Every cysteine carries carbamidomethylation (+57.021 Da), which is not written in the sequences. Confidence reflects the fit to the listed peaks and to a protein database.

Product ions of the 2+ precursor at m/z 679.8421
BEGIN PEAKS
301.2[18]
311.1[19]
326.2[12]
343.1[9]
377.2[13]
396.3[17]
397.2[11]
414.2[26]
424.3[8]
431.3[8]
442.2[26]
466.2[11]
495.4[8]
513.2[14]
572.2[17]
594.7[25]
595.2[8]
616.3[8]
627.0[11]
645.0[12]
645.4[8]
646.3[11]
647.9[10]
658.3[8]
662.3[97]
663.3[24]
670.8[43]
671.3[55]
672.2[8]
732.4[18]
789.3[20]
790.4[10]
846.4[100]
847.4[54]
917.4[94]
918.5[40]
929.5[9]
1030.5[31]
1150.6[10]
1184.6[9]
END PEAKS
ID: AVSALAGGSHMTTR
Estimated confidence: firm
PTMs: none; Backbone bonds with an ion: 9 of 13; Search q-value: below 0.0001; Protein: PDZ domain-containing protein (AB1Y20_016815, A0AB34ICC3); Organism: Prymnesium parvum; Order not shown by the fragments: A1-V2, S3-A4, H10-M11
Annotated peaks: 301.2 [a4], 311.1 [b4-H2O], 377.2 [y3], 414.2 [a5], 424.3 [b5-H2O], 442.2 [b5], 495.4 [b6-H2O], 513.2 [b6], 594.7 [y12^2], 645.4 [y5], 670.8 [precursor-H2O^2], 732.4 [y6], 789.3 [y7], 790.4 [y7 isotope], 846.4 [y8], 847.4 [y8 isotope], 917.4 [y9], 918.5 [y9 isotope], 1030.5 [y10], 1184.6 [b13]

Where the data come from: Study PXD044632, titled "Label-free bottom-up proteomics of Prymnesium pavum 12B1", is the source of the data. The sample was sourced from Prymnesium parvum. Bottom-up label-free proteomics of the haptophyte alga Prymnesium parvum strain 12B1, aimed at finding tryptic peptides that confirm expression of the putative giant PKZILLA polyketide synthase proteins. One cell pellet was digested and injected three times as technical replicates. Recorded for this sample: strain: 12B1; material: lyophilized cell pellet; extract: tryptic peptides (urea/SDS lysate). The digest was prepared with trypsin. The peptide ions were fragmented by CID; the mass spectrometer was Orbitrap Fusion. Fragment tolerance: 0.5 m/z.